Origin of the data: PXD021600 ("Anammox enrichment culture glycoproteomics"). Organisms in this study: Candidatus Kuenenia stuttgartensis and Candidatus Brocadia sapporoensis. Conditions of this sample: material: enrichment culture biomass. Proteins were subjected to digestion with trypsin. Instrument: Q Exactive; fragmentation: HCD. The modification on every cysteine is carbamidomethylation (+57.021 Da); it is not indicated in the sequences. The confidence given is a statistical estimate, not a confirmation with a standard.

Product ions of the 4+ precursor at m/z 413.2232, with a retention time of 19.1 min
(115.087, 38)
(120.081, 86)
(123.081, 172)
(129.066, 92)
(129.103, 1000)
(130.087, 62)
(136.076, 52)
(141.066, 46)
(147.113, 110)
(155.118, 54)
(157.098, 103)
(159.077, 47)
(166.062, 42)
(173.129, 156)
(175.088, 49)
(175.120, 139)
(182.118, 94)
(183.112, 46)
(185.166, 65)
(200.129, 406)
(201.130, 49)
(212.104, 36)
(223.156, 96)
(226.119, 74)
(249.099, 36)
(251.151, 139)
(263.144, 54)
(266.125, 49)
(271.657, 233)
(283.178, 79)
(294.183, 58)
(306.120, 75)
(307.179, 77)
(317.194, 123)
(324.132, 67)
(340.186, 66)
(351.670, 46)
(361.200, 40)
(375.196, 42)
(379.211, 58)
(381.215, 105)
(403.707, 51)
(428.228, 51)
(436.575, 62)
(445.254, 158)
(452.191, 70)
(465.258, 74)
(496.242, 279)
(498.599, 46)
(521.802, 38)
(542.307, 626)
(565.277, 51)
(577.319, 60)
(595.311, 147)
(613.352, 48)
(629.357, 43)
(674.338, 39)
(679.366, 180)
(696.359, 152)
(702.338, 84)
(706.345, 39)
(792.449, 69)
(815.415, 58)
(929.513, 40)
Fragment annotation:
* 175.12 = y1+ +R
* 317.19 = y3+ +AA
* 445.25 = y4+ +Q
* 542.31 = y5+ +P
* 271.66 = y5++
* 679.37 = y6+ +H
* 340.19 = y6++
* 792.45 = y7+ +I
* 929.51 = y8+ +H
* 465.26 = y8++
* 521.80 = y9++ +I
* 436.58 = y11+++ +HQ
* 498.60 = y13+++ +GE
* 157.10 = b2+ +GV
* 428.23 = y4-NH3+
* 263.14 = y5-NH3++
* 577.32 = y10-NH3++
* 129.10 = a2+
* 223.16 = IH-CO internal
* 226.12 = PQ internal
* 251.15 = IH internal
* 266.13 = HQ internal
* 306.12 = GEH-H2O internal
* 324.13 = GEH internal
* 379.21 = HQI internal
* 452.19 = GEHQ internal
Best candidate: GVGEHQIHIHPQAAR
Estimated confidence: 99%
PTMs: none | Error: +5.5 ppm | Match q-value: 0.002 | Protein: Nitrite oxidoreductase subunit A (narG, Q1PZD8) | Taxon: Kuenenia stuttgartiensis | Specificity: one end was not made by the enzyme